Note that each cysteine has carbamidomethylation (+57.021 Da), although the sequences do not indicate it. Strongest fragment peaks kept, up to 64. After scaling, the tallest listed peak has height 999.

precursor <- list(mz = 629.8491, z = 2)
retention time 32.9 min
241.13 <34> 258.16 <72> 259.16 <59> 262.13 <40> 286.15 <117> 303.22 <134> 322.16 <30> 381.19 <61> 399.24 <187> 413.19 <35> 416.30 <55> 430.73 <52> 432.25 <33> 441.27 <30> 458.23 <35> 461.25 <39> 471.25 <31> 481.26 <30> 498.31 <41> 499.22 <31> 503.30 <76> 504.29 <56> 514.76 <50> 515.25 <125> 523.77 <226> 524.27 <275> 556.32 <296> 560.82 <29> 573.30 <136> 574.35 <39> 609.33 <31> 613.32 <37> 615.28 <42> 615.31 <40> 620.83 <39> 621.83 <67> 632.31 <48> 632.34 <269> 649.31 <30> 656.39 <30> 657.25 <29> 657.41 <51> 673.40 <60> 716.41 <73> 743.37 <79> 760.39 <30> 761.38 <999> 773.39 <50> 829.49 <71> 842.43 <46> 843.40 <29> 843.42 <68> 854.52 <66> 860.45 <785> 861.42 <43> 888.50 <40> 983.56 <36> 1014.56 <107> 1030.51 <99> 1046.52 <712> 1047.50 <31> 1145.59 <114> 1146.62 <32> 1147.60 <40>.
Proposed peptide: IVWVEEAEKR
Confidence: almost certain
Alternative assignments: n/a
Mods: none | Calculated monoisotopic mass: 1257.6717 Da | Error: +9.5 ppm | Residues whose order the peaks leave open: K9-R10
Assignments: 761.38 -> y6; 860.45 -> y7; 1046.52 -> y8; 524.27 -> y8^2+i; 632.34 -> y5; 523.77 -> y8^2; 399.24 -> b3; 573.30 -> y9^2; 303.22 -> y2; 515.25 -> y8-17^2; 286.15 -> int. VW; 1145.59 -> y9; 743.37 -> y6-18; 503.30 -> y4; 843.42 -> y7-17; 381.19 -> y6^2; 430.73 -> y7^2; 514.76 -> y8-18^2; 842.43 -> y7-18; 498.31 -> b4; 615.31 -> y5-17; 620.83 -> prec-18^2; 458.23 -> int. EAEK; 432.25 -> y3; 609.33 -> b5-18
Likely interfering peptide: FPGQLNADLRK/2 at m/z 629.85, with 416.30 -> y3; 716.41 -> y6; 829.49 -> y7; 843.40 -> b8

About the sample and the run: The sample is from Adineta vaga. Sample details: material: whole animal soluble protein extract. The digestion used trypsin. The instrument was timsTOF Pro.